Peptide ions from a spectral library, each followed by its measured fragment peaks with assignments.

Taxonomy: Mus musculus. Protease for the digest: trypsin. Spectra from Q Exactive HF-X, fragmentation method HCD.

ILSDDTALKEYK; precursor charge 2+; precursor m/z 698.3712
101.072 : 30
110.072 : 9
120.081 : 15
129.102 : 38 "y1-H2O"
130.086 : 11 "y1-NH3"
136.076 : 34 "Imm-Y"
139.021 : 15
147.113 : 18 "y1"
155.081 : 9
173.092 : 35
175.118 : 13
177.891 : 6
186.124 : 14
194.682 : 6
199.181 : 91 "a2"
201.087 : 33
204.134 : 52
217.034 : 36
221.083 : 6
225.043 : 8
227.176 : 26 "b2"
230.126 : 7
231.113 : 6
233.841 : 5
239.096 : 12
248.139 : 7
286.429 : 5
295.104 : 10
299.062 : 8
302.803 : 6
310.177 : 20 "y2"
315.166 : 17
329.146 : 40
333.177 : 28
369.119 : 7
385.088 : 100
385.139 : 10
387.089 : 8
409.379 : 6
409.437 : 10
421.202 : 6 "y3-H2O"
426.987 : 9
434.223 : 37
438.001 : 6
439.208 : 9
476.215 : 11
490.182 : 7
499.546 : 6
505.554 : 8
520.872 : 6
547.276 : 8
548.238 : 19
548.574 : 18
549.251 : 21
564.230 : 7
567.311 : 10 "y4"
569.572 : 13
569.911 : 11
570.235 : 10
585.289 : 28 "y10 2+"
588.265 : 10
590.264 : 12
603.262 : 13
606.190 : 6
606.276 : 69
611.912 : 6
641.831 : 14 "y11 2+"
680.391 : 11 "y5"
685.314 : 7
688.867 : 21
717.420 : 6
739.253 : 9
757.260 : 18
807.482 : 10
852.478 : 12 "y7"
860.394 : 14
920.330 : 7
967.497 : 17 "y8"
1014.547 : 8
1015.510 : 8
1062.598 : 7
1082.523 : 10 "y9"
1169.567 : 63 "y10"
1282.648 : 10 "y11"
Match probability: 0.99

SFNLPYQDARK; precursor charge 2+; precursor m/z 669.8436
120.081 : 60 "Imm-F"
129.102 : 55 "y1-H2O"
130.086 : 32 "y1-NH3"
136.076 : 11 "Imm-Y"
147.113 : 49 "y1"
175.119 : 20
182.128 : 11
183.112 : 10
185.092 : 8
200.139 : 36
201.123 : 10
207.112 : 33 "a2"
216.540 : 16
217.097 : 11 "b2-H2O"
219.150 : 12
226.118 : 48
228.134 : 10
233.164 : 11
235.107 : 28 "b2"
238.118 : 10
244.130 : 13
245.113 : 11
247.144 : 11
256.128 : 10
260.197 : 18
343.159 : 8
349.150 : 49 "b3"
359.027 : 10
361.028 : 13
367.162 : 7
374.249 : 11 "y3"
389.255 : 12
390.253 : 21
391.254 : 21
410.208 : 12
439.230 : 15 "y7 2+"
489.296 : 7
515.257 : 8
526.256 : 13
570.266 : 9
570.518 : 8
577.262 : 24
577.514 : 12
598.539 : 27
598.789 : 21
605.539 : 15
605.786 : 10
625.304 : 7
637.339 : 16
638.315 : 15
643.315 : 22
652.325 : 8
660.877 : 13
661.362 : 15
665.831 : 16
666.079 : 34
666.332 : 18
680.856 : 8
711.393 : 19
720.380 : 19
720.871 : 11
729.383 : 78
749.336 : 15
754.345 : 9
756.400 : 28
763.352 : 16
763.675 : 34
764.012 : 20
764.899 : 21
769.352 : 34
769.684 : 22
783.701 : 9
791.717 : 13
792.042 : 27
792.380 : 19
797.719 : 25
798.054 : 13
801.038 : 9
801.377 : 16
807.040 : 16
807.379 : 9
808.417 : 20
824.482 : 17
830.373 : 8
835.402 : 8
839.063 : 7
839.403 : 8
844.737 : 9
845.068 : 9
860.425 : 8 "y7-NH3"
877.452 : 100 "y7"
881.941 : 8
882.456 : 13
882.929 : 7
903.463 : 11
957.534 : 33
1111.628 : 20
1112.618 : 10
1115.579 : 8
1202.631 : 13
Match probability: 0.98

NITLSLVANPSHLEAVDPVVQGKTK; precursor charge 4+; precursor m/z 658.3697
183.113 : 19
185.165 : 14
186.123 : 14
187.144 : 44
197.128 : 12
200.139 : 100 "a2"
201.123 : 22
209.092 : 15
212.103 : 10
215.139 : 29
226.119 : 27
228.134 : 36 "b2"
233.164 : 14
251.150 : 13
260.197 : 20
276.167 : 13
282.181 : 15 "SLV-H2O internal"
283.177 : 24
284.160 : 12 "TLS-H2O internal"
300.192 : 11 "SLV internal"
302.172 : 10 "TLS internal"
302.818 : 15
311.172 : 27 "b3-H2O"
329.181 : 15 "b3"
412.218 : 14
423.235 : 23
424.247 : 12 "y12 3+"
428.287 : 87
428.767 : 32 "y8 2+"
429.284 : 18
474.282 : 11
494.271 : 53
527.244 : 27
541.370 : 15
557.284 : 14
561.336 : 16 "y5"
603.324 : 15
623.316 : 46
628.323 : 12
642.275 : 12
660.413 : 33 "y6"
661.405 : 10
672.417 : 26
675.376 : 13
714.340 : 10
729.356 : 23
730.373 : 11
734.355 : 18
742.739 : 18
743.384 : 14
749.358 : 11
752.356 : 95
755.344 : 12
762.387 : 10
764.376 : 11
766.390 : 15
769.383 : 15
770.374 : 10
771.491 : 15
785.749 : 10
786.073 : 12
808.419 : 23
810.419 : 13
820.390 : 10
826.402 : 17
831.937 : 31
833.420 : 16
839.084 : 22
839.406 : 47
847.914 : 12
848.416 : 18
849.402 : 24
852.968 : 27 "y16 2+"
853.953 : 10
856.530 : 55 "y8"
866.408 : 16
867.396 : 14
869.427 : 11
883.427 : 18
884.424 : 25
887.341 : 10
896.433 : 32
909.976 : 13 "y17 2+"
910.489 : 16
919.456 : 17
929.424 : 10
941.469 : 10
945.511 : 38 "y18 2+"
963.462 : 15
971.549 : 25 "y9"
995.040 : 22 "y19 2+"
1034.484 : 11
1035.479 : 11
1044.472 : 16
1052.066 : 10
1095.107 : 25 "y21 2+"
1096.092 : 15
1133.554 : 13
1270.679 : 11 "y12"
1333.670 : 13
Match probability: 0.99

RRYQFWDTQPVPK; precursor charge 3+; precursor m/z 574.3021
120.081 : 18 "Imm-F"
129.066 : 5
129.102 : 55 "y1-H2O"
130.065 : 4
130.086 : 17 "y1-NH3"
132.077 : 16
136.076 : 20 "Imm-Y"
147.113 : 33 "y1"
155.080 : 4
157.134 : 19
159.091 : 10 "Imm-W"
169.133 : 14
175.118 : 14
181.060 : 4
185.128 : 7
185.164 : 12
187.107 : 9
197.127 : 5
200.102 : 7
213.159 : 7
215.138 : 5
217.378 : 14
226.082 : 13
226.117 : 5
226.155 : 21 "y2-H2O"
230.113 : 5
234.143 : 7
243.109 : 34
244.165 : 100 "y2"
251.148 : 5
261.155 : 6
272.171 : 88
327.171 : 6
356.187 : 11
374.166 : 5
377.184 : 5
398.211 : 13
410.186 : 4
445.229 : 5
480.922 : 5
486.749 : 5
487.249 : 5
503.936 : 4
511.300 : 5
519.244 : 5
526.756 : 68 "b7 2+"
532.257 : 5
547.295 : 4
555.270 : 5
557.288 : 6
568.274 : 14 "b8-H2O 2+"
568.765 : 8 "b8-NH3 2+"
576.786 : 4
577.279 : 20 "b8 2+"
582.328 : 6
585.791 : 18
589.293 : 6
605.806 : 5
619.295 : 16
627.311 : 21
627.800 : 10
632.308 : 5 "b9-H2O 2+"
632.796 : 7 "b9-NH3 2+"
641.310 : 99 "b9 2+"
661.354 : 6
662.349 : 6
667.814 : 4
668.318 : 8
681.320 : 7 "b10-NH3 2+"
681.837 : 4
683.365 : 5
689.835 : 37 "b10 2+"
690.828 : 12
705.862 : 5
717.347 : 7
722.399 : 5
723.347 : 8
725.372 : 82
726.865 : 6
731.372 : 8
736.352 : 5
739.369 : 52 "b11 2+"
740.362 : 12
753.361 : 14
754.397 : 12
793.382 : 45
802.448 : 5
841.449 : 25
870.395 : 4
889.424 : 12
906.468 : 21
907.457 : 6
915.521 : 7
940.536 : 13
941.499 : 6
974.500 : 4
1002.495 : 7
1053.584 : 6
1264.569 : 5
1281.598 : 4
Match probability: 0.99